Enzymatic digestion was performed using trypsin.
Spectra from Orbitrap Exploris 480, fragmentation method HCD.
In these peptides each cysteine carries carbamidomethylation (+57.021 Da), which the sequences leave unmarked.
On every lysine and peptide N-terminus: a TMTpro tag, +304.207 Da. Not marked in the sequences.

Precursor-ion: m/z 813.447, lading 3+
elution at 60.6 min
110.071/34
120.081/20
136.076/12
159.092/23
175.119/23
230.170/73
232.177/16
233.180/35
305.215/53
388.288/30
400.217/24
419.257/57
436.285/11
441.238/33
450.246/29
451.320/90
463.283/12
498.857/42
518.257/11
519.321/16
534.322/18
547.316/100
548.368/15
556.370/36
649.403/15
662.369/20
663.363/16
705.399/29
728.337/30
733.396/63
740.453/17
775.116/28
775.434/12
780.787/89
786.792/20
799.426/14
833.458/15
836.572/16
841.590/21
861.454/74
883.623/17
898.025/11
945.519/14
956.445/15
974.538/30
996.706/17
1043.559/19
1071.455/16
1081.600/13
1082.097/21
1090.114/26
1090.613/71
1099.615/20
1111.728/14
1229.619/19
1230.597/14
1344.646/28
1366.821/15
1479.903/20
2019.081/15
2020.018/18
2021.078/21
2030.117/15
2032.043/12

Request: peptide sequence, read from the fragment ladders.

Precursor neutral mass is 2437.319 Da (m/z 813.447, charge state 3+).

Beginning at water plus a proton (19.018), read the y ions from the C-terminus:
y1 451.320: +432.302 = K(+304.21)
y2 883.623: +432.303 = K(+304.21)
y3 996.706: +113.083 = L/I
y4 1111.728: +115.022 = D
Delta mass, final y ion to intact peptide (MH+): 1326.60 = an unresolved gap

b series, read from the N-terminus, beginning at a proton (1.007):
b1 419.257: +418.250 = N with the terminal +304.21
b2 547.316: +128.059 = Q
b3 733.396: +186.080 = W
b4 861.454: +128.058 = Q
b5 974.538: +113.084 = L/I

Given the precursor mass, the b ion at 974.538 and the y ion at 1111.728 break bonds that are 353.07 apart: an unresolved gap

Combined: NQWQL[gap 353.07]DLKK. These steps give only the mass of each gap. Mass does not tell L from I, so L stands for either.

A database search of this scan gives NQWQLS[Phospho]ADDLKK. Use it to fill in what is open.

S[Phospho]AD accounts for the 353.07 gap (calc. 353.062).
Total: 2437.319 Da calculated, 2437.319 Da from the precursor.

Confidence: very strong
Ions assigned:
b2 547.316
y1 451.320
p-H3PO4 3+ 780.787
b4 861.454
b3 733.396
b1 419.257
tag ion 305.215
y3 2+ 498.857
y4 2+ 556.370
b5 974.538
a3 705.399
b9-H3PO4 1344.646
imm W 159.092
y8-H3PO4 1479.903
b8-H3PO4 1229.619
b6-H3PO4 1043.559
y3 996.706
y8-H3PO4 2+ 740.453
y2 883.623
a2 519.321
a4 833.458
y6 2+ 649.403
y7-H3PO4 1366.821
b11-H3PO4 2+ 945.519
y4 1111.728